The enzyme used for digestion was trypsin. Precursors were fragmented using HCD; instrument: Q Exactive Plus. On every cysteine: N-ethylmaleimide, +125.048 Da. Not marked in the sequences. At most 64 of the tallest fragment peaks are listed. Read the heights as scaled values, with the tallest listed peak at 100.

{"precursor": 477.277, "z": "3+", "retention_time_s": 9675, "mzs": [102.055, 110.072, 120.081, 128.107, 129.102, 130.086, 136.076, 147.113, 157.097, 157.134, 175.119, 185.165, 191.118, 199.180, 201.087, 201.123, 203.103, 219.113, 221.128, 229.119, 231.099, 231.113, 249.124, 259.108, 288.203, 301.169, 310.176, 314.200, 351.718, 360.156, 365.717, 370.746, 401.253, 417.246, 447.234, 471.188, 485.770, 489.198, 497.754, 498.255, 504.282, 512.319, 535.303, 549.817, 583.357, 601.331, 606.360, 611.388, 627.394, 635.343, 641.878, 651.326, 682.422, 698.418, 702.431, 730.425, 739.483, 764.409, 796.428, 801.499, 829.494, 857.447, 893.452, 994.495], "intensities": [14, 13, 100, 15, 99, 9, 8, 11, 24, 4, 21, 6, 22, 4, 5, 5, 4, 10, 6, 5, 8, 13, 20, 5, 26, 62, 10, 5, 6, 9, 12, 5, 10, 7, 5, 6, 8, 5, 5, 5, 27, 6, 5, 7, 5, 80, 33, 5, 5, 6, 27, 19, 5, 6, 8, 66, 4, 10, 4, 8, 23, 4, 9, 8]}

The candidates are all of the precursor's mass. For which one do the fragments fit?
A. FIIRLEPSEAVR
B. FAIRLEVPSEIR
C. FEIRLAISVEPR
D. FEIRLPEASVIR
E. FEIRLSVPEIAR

Candidate B. Number of matched b and y ions: 2 for A, 13 for B, 4 for C, 3 for D and 2 for E.

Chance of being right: 0.99
Explained peaks:
E immonium: 102.055
F immonium: 120.081
y1: 175.119
a2: 191.118
int(EV-CO): 201.123
b2: 219.113
int(EV): 229.119
y2: 288.203
y5 2+: 301.169
b6 2+: 365.717
y3: 417.246
y4: 504.282
int(IRLE): 512.319
y9 2+: 549.817
y5: 601.331
y10 2+: 606.360
y11 2+: 641.878
a6: 702.431
b6: 730.425
a7: 801.499
b7: 829.494